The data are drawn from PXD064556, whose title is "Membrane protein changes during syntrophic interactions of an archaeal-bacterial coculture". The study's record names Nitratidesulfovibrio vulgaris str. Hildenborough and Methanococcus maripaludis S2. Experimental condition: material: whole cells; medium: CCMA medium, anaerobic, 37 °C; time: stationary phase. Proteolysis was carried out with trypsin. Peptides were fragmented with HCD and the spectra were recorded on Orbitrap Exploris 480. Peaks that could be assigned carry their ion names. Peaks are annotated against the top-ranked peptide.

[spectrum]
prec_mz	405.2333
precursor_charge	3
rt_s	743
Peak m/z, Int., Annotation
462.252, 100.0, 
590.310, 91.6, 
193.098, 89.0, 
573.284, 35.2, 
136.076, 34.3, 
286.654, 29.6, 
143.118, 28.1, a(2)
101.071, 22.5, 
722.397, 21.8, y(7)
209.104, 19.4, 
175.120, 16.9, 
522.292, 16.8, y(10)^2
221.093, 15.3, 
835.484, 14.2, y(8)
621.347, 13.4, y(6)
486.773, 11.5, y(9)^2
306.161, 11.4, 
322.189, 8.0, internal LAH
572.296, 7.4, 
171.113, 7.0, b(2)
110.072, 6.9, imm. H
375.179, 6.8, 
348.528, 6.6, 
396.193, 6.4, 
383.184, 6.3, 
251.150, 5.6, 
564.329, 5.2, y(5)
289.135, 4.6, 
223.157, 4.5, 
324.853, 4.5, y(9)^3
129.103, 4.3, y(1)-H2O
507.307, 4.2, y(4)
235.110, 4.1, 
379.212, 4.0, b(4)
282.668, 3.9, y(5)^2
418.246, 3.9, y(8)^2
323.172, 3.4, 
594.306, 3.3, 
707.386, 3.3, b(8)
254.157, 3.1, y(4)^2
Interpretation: GLAHITGGGFRK (prob. 0.99)
PTMs: none | Molecular formula: C54H88N18O14 | Calculated monoisotopic mass: 1212.6727 Da | Precursor mass error: +4.4 ppm | Bond coverage: 7 of 11 | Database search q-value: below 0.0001 | Source protein: Phosphoribosylformylglycinamidine cyclo-ligase (purM, Q6LXU3) | Protein positions: 236-247 | Taxon: Methanococcus maripaludis | Neutral mass: 1212.678 Da | Residues whose order the peaks leave open: G1-L2, G9-K12